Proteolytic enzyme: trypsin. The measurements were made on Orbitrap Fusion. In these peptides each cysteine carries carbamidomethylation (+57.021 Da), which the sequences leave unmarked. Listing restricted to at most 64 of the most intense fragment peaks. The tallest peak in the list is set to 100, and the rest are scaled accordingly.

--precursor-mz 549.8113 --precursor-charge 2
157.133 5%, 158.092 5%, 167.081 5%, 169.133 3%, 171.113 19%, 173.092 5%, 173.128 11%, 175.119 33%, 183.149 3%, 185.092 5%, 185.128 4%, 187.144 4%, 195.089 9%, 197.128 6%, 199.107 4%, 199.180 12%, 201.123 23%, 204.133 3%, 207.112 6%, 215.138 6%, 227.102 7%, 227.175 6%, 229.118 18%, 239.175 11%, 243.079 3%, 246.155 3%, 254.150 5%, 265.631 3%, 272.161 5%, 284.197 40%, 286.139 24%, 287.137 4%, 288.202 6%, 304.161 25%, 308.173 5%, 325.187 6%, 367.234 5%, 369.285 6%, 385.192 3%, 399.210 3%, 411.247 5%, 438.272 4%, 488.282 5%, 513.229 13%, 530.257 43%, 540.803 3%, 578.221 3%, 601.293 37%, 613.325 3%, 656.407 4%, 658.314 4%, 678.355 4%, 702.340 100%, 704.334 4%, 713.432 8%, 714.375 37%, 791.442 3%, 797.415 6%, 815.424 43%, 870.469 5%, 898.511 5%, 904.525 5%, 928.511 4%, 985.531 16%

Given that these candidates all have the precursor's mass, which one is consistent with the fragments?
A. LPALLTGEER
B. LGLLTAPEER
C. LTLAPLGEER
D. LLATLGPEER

It is B, LGLLTAPEER. Matched b and y ions by option: 3 for A, 10 for B, 4 for C and 5 for D.

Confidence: 99%
Identified fragments: y1-NH3 = 158.092, b2 = 171.113, internal TA = 173.092, y1 = 175.119, internal LT-CO = 187.144, internal LT-H2O = 197.128, internal PE-CO = 199.107, internal LL-CO = 199.180, internal LT = 215.138, internal PE = 227.102, internal LL = 227.175, b3 = 284.197, y2-NH3 = 287.137, y2 = 304.161, y7-H2O++ = 399.210, y4-NH3 = 513.229, y4 = 530.257, prec-H2O++ = 540.803, y5 = 601.293, y6 = 702.340, y7-H2O = 797.415, y7 = 815.424, y8 = 928.511, y9 = 985.531